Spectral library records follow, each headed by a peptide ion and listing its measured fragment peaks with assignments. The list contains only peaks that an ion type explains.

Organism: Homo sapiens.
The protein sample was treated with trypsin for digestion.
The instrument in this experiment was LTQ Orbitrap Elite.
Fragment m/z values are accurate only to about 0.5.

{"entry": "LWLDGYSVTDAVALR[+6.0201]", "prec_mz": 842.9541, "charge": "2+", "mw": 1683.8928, "masses": [294.32, 300.14, 365.19, 528.41, 535.40, 585.39, 650.43, 693.39, 720.50, 730.44, 748.52, 751.52, 752.58, 850.48, 934.47, 937.59, 938.57, 1100.66, 1101.58, 1157.65, 1158.70, 1221.72, 1222.87, 1272.74, 1273.73, 1320.70, 1321.83, 1385.99, 1504.90], "heights": [5, 16, 18, 13, 13, 4, 16, 21, 7, 6, 34, 52, 8, 13, 14, 100, 18, 21, 3, 46, 7, 7, 4, 46, 6, 11, 6, 39, 6], "annotation": ["y2", "b2", "y3", "b4", "y5", "b5", "y6", "y13(2+)", "a6", "b6-H2O", "b6", "y7", "y7+i", "y8", "b8", "y9", "y9+i", "y10", "y10+i", "y11", "y11+i", "b11", "b11+i", "y12", "y12+i", "b12", "b12+i", "y13", "b14"]}
Posterior probability: 99%

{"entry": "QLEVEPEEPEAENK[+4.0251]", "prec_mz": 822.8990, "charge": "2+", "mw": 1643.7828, "masses": [354.10, 371.25, 452.27, 453.15, 465.20, 470.21, 523.90, 581.28, 599.31, 691.35, 696.45, 697.41, 813.88, 954.37, 1046.50, 1047.48, 1157.49, 1175.55, 1176.71, 1274.52, 1403.65, 1404.66], "heights": [7, 6, 4, 7, 4, 3, 5, 13, 12, 22, 26, 10, 42, 7, 100, 14, 3, 23, 4, 10, 8, 2], "annotation": ["b3-NH3", "b3", "b4-H2O", "b4-NH3", "y4", "b4", "y9(2+)", "b5-H2O", "b5", "y6", "b6", "b6+i", "precursor-H2O(2+)", "b8", "y9", "y9+i", "y10-H2O", "y10", "y10+i", "y11", "y12", "y12+i"]}
Posterior probability: 99%

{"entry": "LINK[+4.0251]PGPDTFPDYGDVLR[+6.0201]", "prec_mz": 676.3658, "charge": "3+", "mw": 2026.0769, "masses": [199.26, 227.26, 341.22, 470.81, 544.72, 565.45, 650.38, 728.48, 777.99, 822.48, 844.00, 901.38, 922.58, 940.55, 941.52, 957.95, 1087.67], "heights": [4, 3, 4, 87, 24, 12, 7, 18, 33, 14, 29, 100, 11, 90, 30, 9, 30], "annotation": ["a2", "b2", "b3", "b9(2+)", "y9(2+) or b10(2+)", "y5", "b12(2+)", "y6", "y14(2+)", "b8-NH3", "y15(2+)", "y16(2+)", "y8-H2O or b9-H2O", "y8", "y8+i", "y17(2+)", "b10 or y9"]}
Posterior probability: 99%

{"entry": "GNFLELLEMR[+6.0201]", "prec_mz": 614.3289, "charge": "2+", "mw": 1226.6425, "masses": [312.13, 319.09, 414.20, 415.16, 432.15, 441.20, 528.79, 543.24, 544.20, 554.33, 586.30, 605.39, 657.30, 667.46, 674.34, 770.43, 787.47, 796.42, 909.54, 916.47, 1047.55, 1056.61], "heights": [33, 27, 8, 10, 18, 96, 28, 16, 27, 62, 22, 65, 18, 71, 25, 47, 54, 100, 49, 20, 9, 16], "annotation": ["y2", "b3", "b4-H2O", "b4-NH3", "b4", "y3", "y8(2+)", "b5-H2O", "b5-NH3", "y4", "y9(2+)", "precursor-H2O(2+)", "b6-NH3", "y5", "b6", "b7-NH3", "b7", "y6", "y7", "b8", "b9", "y8"]}
Posterior probability: 99%

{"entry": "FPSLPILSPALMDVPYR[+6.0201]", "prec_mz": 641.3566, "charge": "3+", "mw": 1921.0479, "masses": [344.19, 393.70, 441.23, 442.25, 445.21, 450.22, 512.35, 534.44, 540.36, 569.13, 655.39, 692.19, 741.65, 768.57, 769.50, 786.43, 787.57, 855.60, 856.58, 899.45, 1023.67, 1024.80, 1136.77, 1137.80], "heights": [31, 18, 87, 12, 25, 9, 24, 40, 34, 53, 100, 43, 73, 36, 14, 56, 16, 25, 8, 12, 45, 14, 48, 17], "annotation": ["y2", "y6(2+)", "y3", "y3+i", "b4", "y7(2+)", "b10(2+)", "y9(2+)", "y4", "b11(2+) or y10-H2O(2+)", "y5 or b6", "b13(2+)", "b14(2+)", "b7", "b7+i", "y6", "y6+i", "b8", "b8+i", "y7", "b10", "b10+i", "b11", "b11+i"]}
Posterior probability: 99%